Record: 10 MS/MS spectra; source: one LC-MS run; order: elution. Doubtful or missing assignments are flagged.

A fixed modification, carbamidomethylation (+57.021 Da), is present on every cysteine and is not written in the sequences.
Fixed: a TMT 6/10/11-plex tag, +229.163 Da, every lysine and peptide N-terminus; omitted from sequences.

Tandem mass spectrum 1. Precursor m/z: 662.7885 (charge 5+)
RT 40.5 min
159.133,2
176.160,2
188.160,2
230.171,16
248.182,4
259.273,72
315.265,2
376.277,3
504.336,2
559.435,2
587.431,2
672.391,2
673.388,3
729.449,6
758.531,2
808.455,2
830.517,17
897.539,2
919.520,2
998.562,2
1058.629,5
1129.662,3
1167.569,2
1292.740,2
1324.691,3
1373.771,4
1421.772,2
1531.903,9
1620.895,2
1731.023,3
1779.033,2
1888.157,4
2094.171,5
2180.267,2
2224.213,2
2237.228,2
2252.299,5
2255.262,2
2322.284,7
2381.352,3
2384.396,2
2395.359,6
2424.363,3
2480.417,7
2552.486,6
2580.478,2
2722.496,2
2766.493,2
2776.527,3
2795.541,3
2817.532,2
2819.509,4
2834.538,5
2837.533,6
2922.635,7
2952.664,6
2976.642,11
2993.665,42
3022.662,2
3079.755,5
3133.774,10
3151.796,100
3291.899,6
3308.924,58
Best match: none found

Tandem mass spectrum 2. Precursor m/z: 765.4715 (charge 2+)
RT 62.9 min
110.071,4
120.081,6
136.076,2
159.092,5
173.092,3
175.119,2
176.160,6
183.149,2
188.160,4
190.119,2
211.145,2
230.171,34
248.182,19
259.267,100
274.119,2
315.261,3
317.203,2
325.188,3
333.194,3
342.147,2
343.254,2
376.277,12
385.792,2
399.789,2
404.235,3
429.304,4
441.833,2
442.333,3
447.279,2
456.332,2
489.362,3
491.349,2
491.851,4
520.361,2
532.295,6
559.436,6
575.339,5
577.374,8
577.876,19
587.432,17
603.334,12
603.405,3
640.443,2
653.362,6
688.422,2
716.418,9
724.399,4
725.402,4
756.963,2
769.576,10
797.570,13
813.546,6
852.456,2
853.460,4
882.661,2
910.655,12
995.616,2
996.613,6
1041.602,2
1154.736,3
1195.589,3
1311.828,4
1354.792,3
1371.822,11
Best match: SSAGALPLNIK as its M+1 isotope - 0.85
Calculated monoisotopic mass: 1527.9390 Da | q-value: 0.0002 | Protein: L-cystine uptake protein TcyP (tcyP, P54596) | Order not fixed by the main ion series: A3-G4, P7-L8
Peak assignments: 230.171 (tag ion), 603.334 (b5), 376.277 (y1), 716.418 (b6), 813.546 (y5), 532.295 (b4), 575.339 (a5), 489.362 (y2), 603.405 (y3), 404.235 (b2), 447.279 (a3), 317.203 (b1), 688.422 (a6)

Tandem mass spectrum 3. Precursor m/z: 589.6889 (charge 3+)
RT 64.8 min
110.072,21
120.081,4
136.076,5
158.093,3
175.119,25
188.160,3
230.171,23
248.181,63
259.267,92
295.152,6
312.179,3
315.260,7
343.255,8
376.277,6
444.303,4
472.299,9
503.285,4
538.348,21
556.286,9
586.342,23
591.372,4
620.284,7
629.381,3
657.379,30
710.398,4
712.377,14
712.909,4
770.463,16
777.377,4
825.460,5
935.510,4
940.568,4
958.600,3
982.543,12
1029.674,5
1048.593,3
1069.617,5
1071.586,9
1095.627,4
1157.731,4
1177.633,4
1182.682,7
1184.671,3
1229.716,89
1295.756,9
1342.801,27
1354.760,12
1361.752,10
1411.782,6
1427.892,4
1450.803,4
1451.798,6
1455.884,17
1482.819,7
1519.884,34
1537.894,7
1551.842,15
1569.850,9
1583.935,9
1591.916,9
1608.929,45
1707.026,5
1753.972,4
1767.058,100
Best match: IEKQ[Deamidated]IRN[Deamidated]LHR - 0.50
Peak assignments: 1767.058 (precursor), 1342.801 (b7), 175.119 (y1), 230.171 (tag ion), 110.072 (Imm-H), 1455.884 (b8), 472.299 (b2), 343.255 (b1), 315.260 (a1), 295.152 (y2-NH3), 444.303 (a2), 712.909 (y9^2), 158.093 (y1-NH3), 958.600 (b4), 312.179 (y2)

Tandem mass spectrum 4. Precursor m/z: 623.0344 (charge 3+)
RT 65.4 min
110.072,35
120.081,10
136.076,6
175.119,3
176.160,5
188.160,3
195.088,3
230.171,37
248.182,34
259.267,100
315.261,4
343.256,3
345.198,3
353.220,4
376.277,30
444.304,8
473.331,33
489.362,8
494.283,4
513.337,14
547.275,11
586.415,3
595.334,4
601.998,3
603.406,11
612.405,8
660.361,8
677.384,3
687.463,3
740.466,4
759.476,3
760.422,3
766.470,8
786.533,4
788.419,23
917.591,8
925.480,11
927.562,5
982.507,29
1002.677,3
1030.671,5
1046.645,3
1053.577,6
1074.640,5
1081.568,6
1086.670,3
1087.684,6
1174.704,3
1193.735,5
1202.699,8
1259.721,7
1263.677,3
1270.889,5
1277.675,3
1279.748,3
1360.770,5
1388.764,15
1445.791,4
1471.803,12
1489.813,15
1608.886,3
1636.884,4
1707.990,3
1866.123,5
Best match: W[Oxidation]DLQHGVVTIPK - 0.75
Peak assignments: 230.171 (tag ion), 110.072 (Imm-H), 473.331 (y2), 376.277 (y1), 982.507 (b6), 788.419 (b4), 547.275 (b2), 925.480 (b5), 660.361 (b3), 1081.568 (b7), 1053.577 (a7), 786.533 (y5), 586.415 (y3), 687.463 (y4), 1263.677 (b9-H2O), 760.422 (a4)

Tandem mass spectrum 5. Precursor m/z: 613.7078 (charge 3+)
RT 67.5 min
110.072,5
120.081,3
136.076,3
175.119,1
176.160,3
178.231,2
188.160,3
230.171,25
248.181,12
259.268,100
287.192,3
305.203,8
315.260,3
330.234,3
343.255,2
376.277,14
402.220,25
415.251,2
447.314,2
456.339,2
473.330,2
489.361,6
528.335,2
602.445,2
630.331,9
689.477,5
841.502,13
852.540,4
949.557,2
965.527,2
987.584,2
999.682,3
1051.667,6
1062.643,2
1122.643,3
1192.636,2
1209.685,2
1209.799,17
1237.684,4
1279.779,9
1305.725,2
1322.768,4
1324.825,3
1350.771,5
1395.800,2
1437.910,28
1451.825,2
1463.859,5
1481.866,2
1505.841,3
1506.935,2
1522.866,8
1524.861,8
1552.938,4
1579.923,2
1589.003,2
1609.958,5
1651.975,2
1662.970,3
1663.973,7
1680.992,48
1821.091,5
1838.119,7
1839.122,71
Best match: GN[Deamidated]LDKYSLLK - 0.99
Calculated monoisotopic mass: 1838.1122 Da | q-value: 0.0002 | Protein: DNA-directed RNA polymerase subunit beta (rpoB, P37870) | Order not fixed by the main ion series: none
Peak assignments: 1839.122 (precursor), 1437.910 (y8), 402.220 (b2), 230.171 (tag ion), 1209.799 (y6), 376.277 (y1), 630.331 (b4), 489.361 (y2), 1350.771 (b8), 689.477 (y4), 1463.859 (b9), 1237.684 (b7), 1322.768 (a8), 852.540 (y5), 1552.938 (y9), 136.076 (Imm-Y), 1324.825 (y7), 287.192 (b1), 1209.685 (a7), 987.584 (b5), 602.445 (y3)

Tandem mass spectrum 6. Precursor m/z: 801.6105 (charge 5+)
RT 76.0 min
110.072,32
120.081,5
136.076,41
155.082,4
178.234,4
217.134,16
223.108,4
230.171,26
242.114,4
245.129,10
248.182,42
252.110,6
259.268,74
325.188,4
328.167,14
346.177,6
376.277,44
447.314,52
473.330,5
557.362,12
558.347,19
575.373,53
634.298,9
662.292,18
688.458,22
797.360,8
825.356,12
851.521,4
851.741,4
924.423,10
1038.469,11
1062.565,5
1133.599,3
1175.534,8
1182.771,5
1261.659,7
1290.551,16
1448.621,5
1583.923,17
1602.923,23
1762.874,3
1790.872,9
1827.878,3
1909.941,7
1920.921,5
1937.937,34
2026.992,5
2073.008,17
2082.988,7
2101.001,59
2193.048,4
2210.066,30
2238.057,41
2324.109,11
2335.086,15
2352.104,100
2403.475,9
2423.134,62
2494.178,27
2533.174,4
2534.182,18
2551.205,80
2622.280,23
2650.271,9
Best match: EAGLGDHYVNHDS[Dehydrated]ALFYHNAAGVPFTASYIQAK - 0.20; alternatively E[Dehydrated]AGLGDHYVNHDSALFYHNAAGVPFTASYIQAK - 0.10
Same sequence; the site is what is uncertain.
Peak assignments (best match): 2352.104 (b19), 2551.205 (b22), 2423.134 (b20), 2101.001 (b17), 575.373 (y3), 447.314 (y2), 376.277 (y1), 2238.057 (b18), 136.076 (Imm-Y), 1937.937 (b16), 110.072 (Imm-H), 2210.066 (a18), 2494.178 (b21), 230.171 (tag ion), 2622.280 (a23), 688.458 (y4), 558.347 (y3-NH3), 2534.182 (b22-NH3), 2073.008 (a17), 217.134 (PF-CO internal), 2335.086 (b19-NH3), 328.167 (PFT-H2O internal), 557.362 (y3-H2O), 2324.109 (a19), 245.129 (PF internal), 2650.271 (b23), 1790.872 (b15), 1909.941 (a16), 2082.988 (b17-H2O), 346.177 (PFT internal), 252.110 (NH internal), 1920.921 (b16-NH3), 120.081 (Imm-F), 851.521 (y5), 325.188 (AGVP internal), 2533.174 (b22-H2O), 1762.874 (a15)

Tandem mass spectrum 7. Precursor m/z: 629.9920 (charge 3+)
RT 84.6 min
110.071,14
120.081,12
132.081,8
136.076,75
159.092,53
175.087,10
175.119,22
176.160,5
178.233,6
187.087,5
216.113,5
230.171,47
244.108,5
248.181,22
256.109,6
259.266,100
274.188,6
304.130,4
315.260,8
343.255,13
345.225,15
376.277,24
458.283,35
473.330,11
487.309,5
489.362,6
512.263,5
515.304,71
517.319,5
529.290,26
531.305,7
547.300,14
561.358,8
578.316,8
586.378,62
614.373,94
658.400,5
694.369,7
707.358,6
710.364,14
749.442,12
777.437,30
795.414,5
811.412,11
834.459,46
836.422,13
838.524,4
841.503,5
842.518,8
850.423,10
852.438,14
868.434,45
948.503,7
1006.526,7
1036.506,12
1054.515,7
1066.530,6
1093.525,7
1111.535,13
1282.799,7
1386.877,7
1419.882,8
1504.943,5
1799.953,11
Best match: IDGVYGWGTYW[Oxidation]AVR - 0.75
Peak assignments: 614.373 (b4), 136.076 (Imm-Y), 515.304 (b3), 586.378 (a4), 159.092 (Imm-W), 230.171 (tag ion), 834.459 (b6), 868.434 (y7), 458.283 (b2), 777.437 (b5), 529.290 (y4-H2O), 175.119 (y1), 345.225 (y3), 547.300 (y4), 710.364 (y5), 343.255 (b1), 1111.535 (y9), 1036.506 (y8-H2O), 749.442 (a5), 811.412 (y6), 850.423 (y7-H2O), 315.260 (a1), 1093.525 (y9-H2O), 1054.515 (y8), 274.188 (y2), 216.113 (GW-CO internal), 244.108 (GW internal), 487.309 (a3)

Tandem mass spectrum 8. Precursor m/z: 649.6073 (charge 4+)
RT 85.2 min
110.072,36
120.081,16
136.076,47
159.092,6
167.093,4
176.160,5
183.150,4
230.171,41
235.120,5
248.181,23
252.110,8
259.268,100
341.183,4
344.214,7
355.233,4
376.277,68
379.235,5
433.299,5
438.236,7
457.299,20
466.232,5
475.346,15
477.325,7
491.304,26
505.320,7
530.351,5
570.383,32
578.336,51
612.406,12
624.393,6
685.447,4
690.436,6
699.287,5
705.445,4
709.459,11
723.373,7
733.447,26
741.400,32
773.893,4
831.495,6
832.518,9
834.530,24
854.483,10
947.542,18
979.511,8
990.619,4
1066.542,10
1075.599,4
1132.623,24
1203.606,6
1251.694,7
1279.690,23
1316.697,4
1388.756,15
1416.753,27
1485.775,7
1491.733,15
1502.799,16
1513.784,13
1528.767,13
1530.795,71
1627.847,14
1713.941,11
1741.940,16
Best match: NILYVDQGFHNPLLYSDK as its M+1 isotope - 0.98
Calculated monoisotopic mass: 2593.3946 Da | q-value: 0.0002 | Protein: tRNA-specific 2-thiouridylase MnmA (mnmA, O35020) | Order not fixed by the main ion series: none
Peak assignments: 1530.795 (b11), 376.277 (y1), 578.336 (y3), 136.076 (Imm-Y), 230.171 (tag ion), 110.072 (Imm-H), 741.400 (y4), 570.383 (b3), 1416.753 (b10), 491.304 (y2), 733.447 (b4), 1132.623 (b8), 1279.690 (b9), 457.299 (b2), 947.542 (b6), 1502.799 (y11-NH3), 120.081 (Imm-F), 1388.756 (a10), 1627.847 (b12), 854.483 (y5), 832.518 (b5), 252.110 (HN internal), 1251.694 (a9), 344.214 (b1), 1075.599 (b7)

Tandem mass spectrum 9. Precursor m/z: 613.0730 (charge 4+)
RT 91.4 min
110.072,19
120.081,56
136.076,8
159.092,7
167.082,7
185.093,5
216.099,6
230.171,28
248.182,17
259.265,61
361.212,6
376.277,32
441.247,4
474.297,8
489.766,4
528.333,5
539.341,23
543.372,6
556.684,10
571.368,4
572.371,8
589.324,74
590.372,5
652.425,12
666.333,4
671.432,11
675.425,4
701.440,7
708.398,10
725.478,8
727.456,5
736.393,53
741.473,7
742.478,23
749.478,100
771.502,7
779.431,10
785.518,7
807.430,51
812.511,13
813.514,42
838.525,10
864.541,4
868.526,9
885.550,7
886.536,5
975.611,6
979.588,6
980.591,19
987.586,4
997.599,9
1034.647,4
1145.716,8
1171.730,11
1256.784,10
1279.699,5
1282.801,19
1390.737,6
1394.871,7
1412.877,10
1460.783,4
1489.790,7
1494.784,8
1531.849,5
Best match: MLDFAFSQYETHPLYK as its M+1 isotope - 0.99
Calculated monoisotopic mass: 2447.2601 Da | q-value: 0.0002 | Protein: D-alanyl-D-alanine carboxypeptidase DacF (dacF, P38422) | Order not fixed by the main ion series: S7-Q8, Y9-E10
Peak assignments: 749.478 (y4), 589.324 (b3), 120.081 (Imm-F), 736.393 (b4), 807.430 (b5), 376.277 (y1), 230.171 (tag ion), 539.341 (y2), 110.072 (Imm-H), 652.425 (y3), 779.431 (a5), 708.398 (a4), 1494.784 (y10), 136.076 (Imm-Y), 474.297 (b2), 216.099 (SQ internal), 361.212 (b1), 1390.737 (y9-NH3), 1279.699 (y8), 886.536 (y5), 987.586 (y6)

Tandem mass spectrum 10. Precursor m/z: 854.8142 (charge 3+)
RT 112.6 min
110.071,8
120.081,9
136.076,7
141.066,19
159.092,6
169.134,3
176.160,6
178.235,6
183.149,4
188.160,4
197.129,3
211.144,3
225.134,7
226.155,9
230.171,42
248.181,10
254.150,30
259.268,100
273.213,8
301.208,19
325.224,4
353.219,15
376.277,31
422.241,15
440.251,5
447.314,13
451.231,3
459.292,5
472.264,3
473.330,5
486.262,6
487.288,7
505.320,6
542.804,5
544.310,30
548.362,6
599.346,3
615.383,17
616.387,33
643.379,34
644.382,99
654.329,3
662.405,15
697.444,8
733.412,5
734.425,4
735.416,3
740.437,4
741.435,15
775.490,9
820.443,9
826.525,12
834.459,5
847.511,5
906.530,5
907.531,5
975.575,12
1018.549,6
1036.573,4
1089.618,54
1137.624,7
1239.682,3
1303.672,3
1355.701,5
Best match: DLFQSPTVEGLAQVIASAEK as its M+1 isotope - 0.85
Calculated monoisotopic mass: 2560.4154 Da | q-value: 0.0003 | Protein: Surfactin synthase subunit 1 (srfAA, P27206) | Order not fixed by the main ion series: D1-Q4, P6-T7, V8-G10, L11-V14, A16-A18
Peak assignments: 230.171 (tag ion), 376.277 (y1), 120.081 (Imm-F), 820.443 (b5), 1018.549 (b7), 505.320 (y2), 847.511 (y6), 733.412 (b4), 734.425 (y5), 1303.672 (b10)

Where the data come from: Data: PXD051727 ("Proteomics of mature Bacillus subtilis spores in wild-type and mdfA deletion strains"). The sample was prepared from Bacillus subtilis PY79. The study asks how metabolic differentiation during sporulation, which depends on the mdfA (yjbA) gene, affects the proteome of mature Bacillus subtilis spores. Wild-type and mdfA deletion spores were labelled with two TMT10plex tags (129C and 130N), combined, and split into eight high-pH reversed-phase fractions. Recorded for this sample: strain: PY79; material: mature spores; extract: high pH reversed-phase peptide fraction; fraction: 6. Digest: trypsin. Acquired on Orbitrap Fusion.